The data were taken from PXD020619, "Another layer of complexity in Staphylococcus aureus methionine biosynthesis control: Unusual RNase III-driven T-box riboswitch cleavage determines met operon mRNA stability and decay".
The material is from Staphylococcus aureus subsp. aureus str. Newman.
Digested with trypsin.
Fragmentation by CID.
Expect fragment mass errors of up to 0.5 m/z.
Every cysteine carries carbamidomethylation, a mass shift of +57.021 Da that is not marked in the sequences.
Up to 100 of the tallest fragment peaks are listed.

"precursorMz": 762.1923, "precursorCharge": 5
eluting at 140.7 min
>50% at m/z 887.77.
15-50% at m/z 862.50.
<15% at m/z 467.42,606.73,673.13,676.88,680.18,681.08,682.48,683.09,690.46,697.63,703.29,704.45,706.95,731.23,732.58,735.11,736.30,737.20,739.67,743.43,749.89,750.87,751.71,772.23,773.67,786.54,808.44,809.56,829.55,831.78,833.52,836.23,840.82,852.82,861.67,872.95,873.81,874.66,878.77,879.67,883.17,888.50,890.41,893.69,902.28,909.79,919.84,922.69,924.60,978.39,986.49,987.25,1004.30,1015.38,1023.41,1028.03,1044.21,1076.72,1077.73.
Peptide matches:
  LFTSESVTEGHPDK(+8)IADQVSDAILDAILK(+8)DDPNAR(+10) [0.90]
Modified residues: a heavy SILAC label on K14, a heavy SILAC label on K29 and a heavy SILAC label on R35; Molecular formula: C145[13C]18H262N36[15N]8O59; Backbone bonds with an ion: 5 of 34; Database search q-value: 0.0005; Protein's organism: Staphylococcus aureus; Precursor neutral mass: 3805.925 Da
Identified fragments: 467.42 y4; 736.30 a7 or y13++; 829.55 y15++; 872.95 y16++; 873.81 y24+++; 922.69 y17++